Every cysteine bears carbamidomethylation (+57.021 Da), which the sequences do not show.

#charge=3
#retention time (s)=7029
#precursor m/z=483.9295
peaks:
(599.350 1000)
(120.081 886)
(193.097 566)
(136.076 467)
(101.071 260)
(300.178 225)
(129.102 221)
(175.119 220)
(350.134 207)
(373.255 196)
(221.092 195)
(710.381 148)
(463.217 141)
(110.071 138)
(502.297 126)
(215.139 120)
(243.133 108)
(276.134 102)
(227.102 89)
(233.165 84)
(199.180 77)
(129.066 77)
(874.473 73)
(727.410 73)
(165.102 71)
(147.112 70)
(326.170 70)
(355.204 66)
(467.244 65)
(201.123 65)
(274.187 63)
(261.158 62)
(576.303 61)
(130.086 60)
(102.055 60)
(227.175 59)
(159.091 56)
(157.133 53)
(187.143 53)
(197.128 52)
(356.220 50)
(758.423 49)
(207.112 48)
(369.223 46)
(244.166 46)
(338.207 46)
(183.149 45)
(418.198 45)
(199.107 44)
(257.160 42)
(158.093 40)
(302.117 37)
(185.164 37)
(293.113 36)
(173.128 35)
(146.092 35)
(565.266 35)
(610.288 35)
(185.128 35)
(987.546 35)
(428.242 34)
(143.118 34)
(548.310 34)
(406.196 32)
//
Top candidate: GYELLFQPEVVR - 99%
PTMs: none; Precursor mass error: +0.2 ppm; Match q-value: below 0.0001; Residues whose order the peaks leave open: G1-Y2
Interpreted peaks:
599.350: y5+
120.081: imm F
193.097: a2+
136.076: imm Y
101.071: imm Q
300.178: y5++
175.119: y1+
350.134: b3+
373.255: y3+
221.092: b2+
710.381: y6-NH3+
463.217: b4+
502.297: y4+
215.139: internal EL-CO
243.133: internal EL
276.134: internal FQ
227.102: internal PE
233.165: internal LF-CO
199.180: internal LL-CO
874.473: y7+
727.410: y6+
326.170: internal PEV
355.204: y6-H2O++
274.187: y2+
261.158: internal LF
576.303: b5+
102.055: imm E
227.175: internal LL
199.107: internal PE-CO
257.160: y2-NH3+
158.093: y1-NH3+
293.113: internal YE
548.310: a5+
406.196: internal YEL

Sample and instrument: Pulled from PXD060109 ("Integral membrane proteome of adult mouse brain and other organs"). The biological material was derived from Mus musculus. Sample conditions: genotype: wild type; material: lung; extract: integral membrane fraction (carbonate-extracted); time: adult. Proteins were cut into peptides with trypsin.